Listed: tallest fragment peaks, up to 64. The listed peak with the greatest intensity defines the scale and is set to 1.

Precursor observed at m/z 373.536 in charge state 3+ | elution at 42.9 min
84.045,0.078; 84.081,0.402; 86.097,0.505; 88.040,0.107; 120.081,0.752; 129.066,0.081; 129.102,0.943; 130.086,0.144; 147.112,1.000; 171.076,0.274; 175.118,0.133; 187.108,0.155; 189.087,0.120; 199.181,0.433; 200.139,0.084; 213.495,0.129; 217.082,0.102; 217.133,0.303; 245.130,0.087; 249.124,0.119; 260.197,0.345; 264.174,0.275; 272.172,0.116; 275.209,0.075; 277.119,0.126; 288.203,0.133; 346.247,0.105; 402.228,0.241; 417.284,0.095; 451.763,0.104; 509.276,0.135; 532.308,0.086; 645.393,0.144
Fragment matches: 120.081 (imm(F)), 264.174 (y4++), 402.228 (y6++), 509.276 (y8++), 175.118 (y1), 189.087 (a2), 272.172 (y2), 88.040 (imm(D)), 451.763 (y7++), 217.082 (b2), 84.045 (imm(E-H2O))
Putative IDs:
* TDVFEVRPR 99%
Mods: none
Neutral mass: 1117.586 Da
Residues the ladder does not order: F4-E5, V6-R7

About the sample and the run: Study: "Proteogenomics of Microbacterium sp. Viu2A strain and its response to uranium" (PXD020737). The sample was prepared from Microbacterium sp. Conditions of this sample: strain: Viu2A. The protease here was trypsin. The instrument in this experiment was Q Exactive HF.